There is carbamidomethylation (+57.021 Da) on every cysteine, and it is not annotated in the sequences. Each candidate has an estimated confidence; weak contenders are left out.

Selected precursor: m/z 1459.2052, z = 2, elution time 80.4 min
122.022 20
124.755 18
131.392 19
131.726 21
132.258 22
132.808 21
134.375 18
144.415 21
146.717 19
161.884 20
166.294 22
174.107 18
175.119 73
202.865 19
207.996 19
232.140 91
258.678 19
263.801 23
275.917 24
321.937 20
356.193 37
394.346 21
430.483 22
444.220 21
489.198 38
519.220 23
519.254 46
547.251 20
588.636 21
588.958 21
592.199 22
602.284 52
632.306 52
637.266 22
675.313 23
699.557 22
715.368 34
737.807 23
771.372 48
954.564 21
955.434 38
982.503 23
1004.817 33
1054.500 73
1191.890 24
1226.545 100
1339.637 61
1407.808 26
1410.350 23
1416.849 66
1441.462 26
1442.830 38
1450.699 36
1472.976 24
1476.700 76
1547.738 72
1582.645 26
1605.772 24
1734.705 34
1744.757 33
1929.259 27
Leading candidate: (carb)-LFENQLVGPESIAHIGDVMFTGTADGR
Probability: 90%
Alternative assignments: none found
Molecular formula: C127H197N35O42S; Mass error: -4.0 ppm; Cleavages seen: 11 of 26; Protein: Adipocyte plasma membrane-associated protein (APMAP, Q9HDC9); Protein positions: 94-120; Precursor neutral mass: 2916.396 Da
Fragment ions:
122.022 20 ?
124.755 18 ?
131.392 19 ?
131.726 21 ?
132.258 22 ?
132.808 21 ?
134.375 18 ?
144.415 21 ?
146.717 19 ?
161.884 20 ?
166.294 22 ?
174.107 18 ?
175.119 73 y(1)
202.865 19 ?
207.996 19 ?
232.140 91 y(2)
258.678 19 ?
263.801 23 ?
275.917 24 ?
321.937 20 ?
356.193 37 internal NQL
394.346 21 ?
430.483 22 ?
444.220 21 ?
489.198 38 ?
519.220 23 internal FENQ
519.254 46 y(5)
547.251 20 b(4)
588.636 21 ?
588.958 21 ?
592.199 22 ?
602.284 52 ?
632.306 52 ?
637.266 22 ?
675.313 23 b(5)
699.557 22 ?
715.368 34 ?
737.807 23 ?
771.372 48 b(6)-NH3
954.564 21 ?
955.434 38 y(9)
982.503 23 ?
1004.817 33 ?
1054.500 73 y(10)
1191.890 24 ?
1226.545 100 y(12)
1339.637 61 y(13)
1407.808 26 ?
1410.350 23 ?
1416.849 66 ?
1441.462 26 ?
1442.830 38 ?
1450.699 36 parent-NH3^2
1472.976 24 ?
1476.700 76 y(14)
1547.738 72 y(15)
1582.645 26 ?
1605.772 24 ?
1734.705 34 ?
1744.757 33 ?
1929.259 27 ?

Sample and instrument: Biological source: Homo sapiens. Sample details: clinical group: histologically normal; time: adult; material: CD4+ T cells; extract: basic reversed-phase peptide fractionation; method: basic reversed-phase fractionation, LTQ Orbitrap Elite; fraction: 01. The protease here was trypsin. For these spectra the fragmentation method was HCD.